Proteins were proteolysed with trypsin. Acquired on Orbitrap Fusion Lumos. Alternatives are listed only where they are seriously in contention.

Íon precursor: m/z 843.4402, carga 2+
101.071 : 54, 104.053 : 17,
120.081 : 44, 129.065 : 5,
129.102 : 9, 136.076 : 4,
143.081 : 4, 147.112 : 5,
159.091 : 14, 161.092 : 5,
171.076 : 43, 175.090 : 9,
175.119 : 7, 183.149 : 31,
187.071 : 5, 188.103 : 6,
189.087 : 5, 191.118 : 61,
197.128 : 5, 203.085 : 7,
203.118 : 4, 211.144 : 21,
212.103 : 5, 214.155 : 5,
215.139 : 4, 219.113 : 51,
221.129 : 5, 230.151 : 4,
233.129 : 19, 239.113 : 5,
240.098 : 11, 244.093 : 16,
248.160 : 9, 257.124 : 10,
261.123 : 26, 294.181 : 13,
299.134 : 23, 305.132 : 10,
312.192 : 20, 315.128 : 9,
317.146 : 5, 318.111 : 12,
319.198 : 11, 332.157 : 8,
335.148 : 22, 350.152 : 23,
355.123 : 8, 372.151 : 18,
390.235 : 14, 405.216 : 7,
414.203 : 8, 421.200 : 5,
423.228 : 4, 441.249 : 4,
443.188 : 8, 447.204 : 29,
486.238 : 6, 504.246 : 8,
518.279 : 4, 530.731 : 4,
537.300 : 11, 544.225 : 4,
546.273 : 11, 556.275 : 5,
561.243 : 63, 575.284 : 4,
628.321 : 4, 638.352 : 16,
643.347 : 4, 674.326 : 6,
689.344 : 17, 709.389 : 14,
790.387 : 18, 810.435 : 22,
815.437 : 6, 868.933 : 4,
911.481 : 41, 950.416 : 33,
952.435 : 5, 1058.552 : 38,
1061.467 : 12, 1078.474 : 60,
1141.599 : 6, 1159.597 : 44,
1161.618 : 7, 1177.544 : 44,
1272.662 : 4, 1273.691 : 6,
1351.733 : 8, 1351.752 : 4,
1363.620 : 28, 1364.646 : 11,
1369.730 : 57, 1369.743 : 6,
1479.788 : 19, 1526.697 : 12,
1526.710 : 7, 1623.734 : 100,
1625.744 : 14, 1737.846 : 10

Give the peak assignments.
147.11  y1 +K
248.16  y2 +T
319.20  y3 +A
390.24  y4 +A
537.30  y5 +F
638.35  y6 +T
709.39  y7 +A
810.44  y8 +T
911.48  y9 +T
1058.55  y10 +F
1159.60  y11 +T
1369.73  y13 +PL
189.09  b2 +ST
317.15  b3 +Q
414.20  b4 +P
628.32  b6 +LT
129.10  y1-H2O
230.15  y2-H2O
1141.60  y11-H2O
1351.73  y13-H2O
1479.79  y14-H2O
171.08  b2-H2O
299.13  b3-H2O
161.09  a2
294.18  internal-PLT-H2O
312.19  internal-PLT
101.07  Imm-Q
120.08  Imm-F

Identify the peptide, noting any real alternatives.
STQPLTFTTATFAATK 99%
Probable co-eluting peptide: AFMADQQLPYWVQC[+57.0215]TKPEC[+57.0215]R (3+), giving y1 175.12, b2 219.11, y2 335.15, b3 350.15, y4 561.24, y5 689.34, y6 790.39, y7 950.42, y8 1078.47, y9 1177.54, y10 1363.62, y12 1623.73